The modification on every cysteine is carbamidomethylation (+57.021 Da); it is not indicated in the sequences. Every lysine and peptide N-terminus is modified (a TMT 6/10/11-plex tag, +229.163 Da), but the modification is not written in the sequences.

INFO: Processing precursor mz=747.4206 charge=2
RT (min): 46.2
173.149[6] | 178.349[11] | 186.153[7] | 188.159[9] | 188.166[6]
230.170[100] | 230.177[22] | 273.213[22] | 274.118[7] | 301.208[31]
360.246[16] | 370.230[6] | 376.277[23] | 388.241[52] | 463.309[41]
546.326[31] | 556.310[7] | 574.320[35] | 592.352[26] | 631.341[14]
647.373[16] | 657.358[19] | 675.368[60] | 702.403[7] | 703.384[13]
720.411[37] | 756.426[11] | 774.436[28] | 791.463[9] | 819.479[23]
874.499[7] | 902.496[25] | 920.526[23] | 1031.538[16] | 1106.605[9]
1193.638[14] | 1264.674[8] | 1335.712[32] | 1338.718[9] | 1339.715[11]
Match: ASWTVQESK
Certainty: almost certain
Runners-up: none found
Monoisotopic mass: 1492.8291 Da
Matched intensity: 83%
Protein match: E3 ubiquitin-protein ligase RNF213 (RNF213, Q63HN8)
Taxon: Homo sapiens
Observed mass: 1492.827 Da
Order not shown by the fragments: none
Peak labels: intact tag 230.170, b4 675.368, b2 388.241, y2 463.309, y4 720.411, b3 574.320, a3 546.326, b1 301.208, b5 774.436, y3 592.352, b6 902.496, y5 819.479, y1 376.277, y6 920.526, a1 273.213, b4-H2O 657.358, a2 360.246, b7 1031.538, a4 647.373, y8 1193.638, y4-NH3 703.384, b5-H2O 756.426, y7 1106.605, b3-H2O 556.310, y4-H2O 702.403, internal SW 274.118, a6 874.499, b2-H2O 370.230

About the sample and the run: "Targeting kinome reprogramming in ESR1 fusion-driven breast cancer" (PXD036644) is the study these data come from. Species listed for the study: Homo sapiens and Mus musculus. Experimental condition: material: patient-derived xenograft tumor; clinical group: ER-positive breast cancer; fraction: 04. Proteins were proteolysed with trypsin. Fragmentation by HCD; spectra measured on LTQ Orbitrap.